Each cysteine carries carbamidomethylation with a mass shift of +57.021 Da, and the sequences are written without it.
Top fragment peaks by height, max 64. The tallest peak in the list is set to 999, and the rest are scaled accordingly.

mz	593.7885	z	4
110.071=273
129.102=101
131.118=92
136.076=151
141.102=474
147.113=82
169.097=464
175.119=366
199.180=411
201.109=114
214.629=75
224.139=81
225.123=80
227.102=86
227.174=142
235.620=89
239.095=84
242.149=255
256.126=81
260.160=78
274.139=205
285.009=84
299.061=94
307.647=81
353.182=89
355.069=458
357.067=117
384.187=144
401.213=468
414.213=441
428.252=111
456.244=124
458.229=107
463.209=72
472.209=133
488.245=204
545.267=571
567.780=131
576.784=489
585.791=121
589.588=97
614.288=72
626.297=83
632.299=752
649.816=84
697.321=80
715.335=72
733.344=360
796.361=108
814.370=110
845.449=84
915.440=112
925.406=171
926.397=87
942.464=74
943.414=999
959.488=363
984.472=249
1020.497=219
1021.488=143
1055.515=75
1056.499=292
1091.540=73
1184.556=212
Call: LYHPDSTELQPASSLTSGSPER (confidence 0.99)
Modifications: none | Formula: C101H158N28O38 | Calculated monoisotopic mass: 2371.1292 Da | Precursor mass error: -1.8 ppm | Organism: Homo sapiens | Observed mass: 2371.125 Da
Fragment ions:
110.071=273 [immonium H]
129.102=101 [n/a]
131.118=92 [n/a]
136.076=151 [immonium Y]
141.102=474 [int. PA-CO]
147.113=82 [n/a]
169.097=464 [int. PA]
175.119=366 [y1]
199.180=411 [n/a]
201.109=114 [y3 2+]
214.629=75 [n/a]
224.139=81 [n/a]
225.123=80 [n/a]
227.102=86 [int. PE]
227.174=142 [n/a]
235.620=89 [y4-H2O 2+]
239.095=84 [n/a]
242.149=255 [int. LQ]
256.126=81 [int. PAS]
260.160=78 [n/a]
274.139=205 [n/a]
285.009=84 [n/a]
299.061=94 [n/a]
307.647=81 [y6-H2O 2+]
353.182=89 [n/a]
355.069=458 [n/a]
357.067=117 [n/a]
384.187=144 [y3-NH3]
401.213=468 [y3]
414.213=441 [b3]
428.252=111 [n/a]
456.244=124 [int. PASSL]
458.229=107 [y9-H2O 2+]
463.209=72 [b8-H2O 2+]
472.209=133 [b8 2+]
488.245=204 [y4]
545.267=571 [y5]
567.780=131 [n/a]
576.784=489 [n/a]
585.791=121 [y12-H2O 2+]
589.588=97 [n/a]
614.288=72 [y6-H2O]
626.297=83 [b5]
632.299=752 [y6]
649.816=84 [y13-H2O 2+]
697.321=80 [n/a]
715.335=72 [y7-H2O]
733.344=360 [y7]
796.361=108 [b7-H2O]
814.370=110 [b7]
845.449=84 [n/a]
915.440=112 [n/a]
925.406=171 [b8-H2O]
926.397=87 [n/a]
942.464=74 [n/a]
943.414=999 [b8]
959.488=363 [n/a]
984.472=249 [n/a]
1020.497=219 [y10]
1021.488=143 [n/a]
1055.515=75 [n/a]
1056.499=292 [b9]
1091.540=73 [y11]
1184.556=212 [b10]

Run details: Biological source: Homo sapiens. Proteolysis: trypsin. Spectra were acquired by HCD fragmentation.